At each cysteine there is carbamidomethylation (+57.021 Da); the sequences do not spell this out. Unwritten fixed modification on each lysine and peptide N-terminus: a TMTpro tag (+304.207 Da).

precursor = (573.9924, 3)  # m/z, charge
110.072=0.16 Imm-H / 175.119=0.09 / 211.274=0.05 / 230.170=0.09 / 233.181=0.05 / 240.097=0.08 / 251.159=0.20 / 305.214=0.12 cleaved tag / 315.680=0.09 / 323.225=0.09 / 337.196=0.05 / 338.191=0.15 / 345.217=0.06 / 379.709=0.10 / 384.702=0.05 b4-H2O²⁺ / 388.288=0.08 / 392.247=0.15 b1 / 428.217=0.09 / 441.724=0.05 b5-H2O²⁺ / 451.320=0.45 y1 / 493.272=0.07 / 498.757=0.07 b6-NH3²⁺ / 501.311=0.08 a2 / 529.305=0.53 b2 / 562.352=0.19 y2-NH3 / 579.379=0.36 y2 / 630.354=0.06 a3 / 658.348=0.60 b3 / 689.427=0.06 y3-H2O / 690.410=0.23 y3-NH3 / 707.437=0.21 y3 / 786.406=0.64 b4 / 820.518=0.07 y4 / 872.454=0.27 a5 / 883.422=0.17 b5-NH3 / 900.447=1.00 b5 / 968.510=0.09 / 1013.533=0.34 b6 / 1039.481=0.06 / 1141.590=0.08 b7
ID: SHEQNLQQK - near certain, 99%
Modifications: only the fixed ones; Formula: C61[13C]14H124N18[15N]4O23; Theoretical neutral mass: 1718.9561 Da; Backbone bonds with an ion: 8 of 8; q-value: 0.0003; Species: Python bivittatus

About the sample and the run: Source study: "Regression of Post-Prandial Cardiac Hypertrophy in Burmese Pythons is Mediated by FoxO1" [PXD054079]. Material from Python bivittatus was analysed. The proteins were cleaved with trypsin. Instrument | Q Exactive HF-X. Processing: isotope clusters collapsed and converted to charge 1; other peaks left as measured.